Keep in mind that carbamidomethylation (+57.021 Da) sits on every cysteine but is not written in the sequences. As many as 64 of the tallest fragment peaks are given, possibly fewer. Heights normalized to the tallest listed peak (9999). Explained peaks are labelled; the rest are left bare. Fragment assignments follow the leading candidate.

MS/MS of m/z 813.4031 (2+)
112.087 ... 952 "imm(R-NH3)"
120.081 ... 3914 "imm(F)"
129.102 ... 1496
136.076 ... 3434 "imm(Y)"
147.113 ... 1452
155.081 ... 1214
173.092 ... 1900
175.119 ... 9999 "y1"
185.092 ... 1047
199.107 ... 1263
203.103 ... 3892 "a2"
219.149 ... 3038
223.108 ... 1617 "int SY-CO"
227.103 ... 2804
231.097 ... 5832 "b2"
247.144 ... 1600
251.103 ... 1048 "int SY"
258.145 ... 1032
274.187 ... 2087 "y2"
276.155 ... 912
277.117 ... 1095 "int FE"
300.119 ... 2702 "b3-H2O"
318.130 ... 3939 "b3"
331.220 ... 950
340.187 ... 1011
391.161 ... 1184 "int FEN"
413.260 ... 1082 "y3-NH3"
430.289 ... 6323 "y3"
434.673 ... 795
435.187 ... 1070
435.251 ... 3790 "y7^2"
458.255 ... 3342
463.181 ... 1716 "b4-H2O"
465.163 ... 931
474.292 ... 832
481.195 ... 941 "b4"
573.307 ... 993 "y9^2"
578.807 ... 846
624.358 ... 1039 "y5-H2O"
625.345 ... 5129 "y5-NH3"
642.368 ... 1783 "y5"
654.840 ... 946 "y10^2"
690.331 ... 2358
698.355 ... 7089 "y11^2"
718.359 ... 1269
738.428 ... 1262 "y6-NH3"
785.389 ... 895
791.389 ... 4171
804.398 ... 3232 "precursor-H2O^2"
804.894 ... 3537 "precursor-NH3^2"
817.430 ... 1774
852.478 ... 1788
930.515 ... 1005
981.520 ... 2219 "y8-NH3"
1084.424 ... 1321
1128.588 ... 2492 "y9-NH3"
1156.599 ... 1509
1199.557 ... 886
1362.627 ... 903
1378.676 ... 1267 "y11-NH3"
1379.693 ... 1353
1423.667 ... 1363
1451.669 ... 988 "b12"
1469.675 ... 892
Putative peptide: TESYFENLPDRVR
Certainty: 0.99
Modified residues: none | Error: +4.4 ppm | Backbone bonds with an ion: 8 of 12 | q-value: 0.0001 | Source protein: Uncharacterized protein (CELE_W01F3.2, O62390)

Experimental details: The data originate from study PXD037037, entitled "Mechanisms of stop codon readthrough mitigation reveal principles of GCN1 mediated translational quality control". Species in the dataset: Caenorhabditis elegans and Homo sapiens. The digestion used trypsin. Acquired on Q Exactive HF with HCD.